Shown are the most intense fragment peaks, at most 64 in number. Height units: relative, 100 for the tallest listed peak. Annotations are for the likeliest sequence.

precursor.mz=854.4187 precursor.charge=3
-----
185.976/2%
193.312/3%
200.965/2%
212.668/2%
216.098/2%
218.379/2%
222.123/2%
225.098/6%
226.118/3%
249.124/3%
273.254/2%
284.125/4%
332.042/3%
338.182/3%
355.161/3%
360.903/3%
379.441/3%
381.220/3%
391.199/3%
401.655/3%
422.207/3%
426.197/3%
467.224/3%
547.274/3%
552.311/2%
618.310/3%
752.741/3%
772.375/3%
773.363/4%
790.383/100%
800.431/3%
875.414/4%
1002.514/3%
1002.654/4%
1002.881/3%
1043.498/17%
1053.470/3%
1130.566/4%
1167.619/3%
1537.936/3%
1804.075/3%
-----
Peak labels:
mz,ion
391.20,b4
547.27,y5
618.31,y6
800.43,b9
875.41,y9
1002.51,b11
1043.50,y11
1130.57,b13
Candidate: FGVSAAPAVMAGAVM[Oxidation]AAPAGEAAAAEEK (0.85)
Chemical formula: C110H177N29O37S2; Theoretical neutral mass: 2560.2302 Da; Share of listed intensity explained: 17%; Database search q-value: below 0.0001; Observed mass: 2560.234 Da; Residues whose order the peaks leave open: F1-S4, A5-V9, M10-A11, G12-A13, V14-A17, P18-A19, G20-A22, A24-K28

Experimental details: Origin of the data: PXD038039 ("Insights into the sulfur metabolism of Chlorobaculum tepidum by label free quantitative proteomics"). Species: Chlorobaculum tepidum TLS. Lysis in S-TRAP buffer, TCEP/IAA, S-TRAP digestion, C18 desalting; nanoLC (C18, 45 min gradient for globules, 180 min for cells) on Orbitrap Fusion Lumos, DDA, HCD. Sample details: material: whole cell lysate; time: 20 hours post incubation. Peptides were produced with trypsin as the protease. Fragmented using HCD.